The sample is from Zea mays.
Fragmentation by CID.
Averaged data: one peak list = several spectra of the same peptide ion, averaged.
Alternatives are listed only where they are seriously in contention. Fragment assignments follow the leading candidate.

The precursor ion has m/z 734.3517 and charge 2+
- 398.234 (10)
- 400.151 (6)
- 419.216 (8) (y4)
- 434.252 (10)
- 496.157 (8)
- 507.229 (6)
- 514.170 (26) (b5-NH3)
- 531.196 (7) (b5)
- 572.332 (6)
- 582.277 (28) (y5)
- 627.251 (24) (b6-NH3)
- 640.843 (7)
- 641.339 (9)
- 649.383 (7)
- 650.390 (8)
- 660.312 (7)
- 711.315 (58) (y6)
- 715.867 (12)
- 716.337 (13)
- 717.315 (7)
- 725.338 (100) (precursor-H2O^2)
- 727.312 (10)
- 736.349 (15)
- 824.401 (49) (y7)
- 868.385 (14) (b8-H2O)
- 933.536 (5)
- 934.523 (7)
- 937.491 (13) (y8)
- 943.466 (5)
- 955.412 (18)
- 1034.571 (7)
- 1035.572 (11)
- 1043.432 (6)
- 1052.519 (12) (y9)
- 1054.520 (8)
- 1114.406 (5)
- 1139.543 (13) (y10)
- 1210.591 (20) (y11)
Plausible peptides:
#1 QEASDLLEYSNAK: 99%
Chemical formula: C62H98N16O25
Share of listed intensity explained: 64%
Backbone bonds with an ion: 8 of 12
Stretches of unproven order: Q1-E2, S10-K13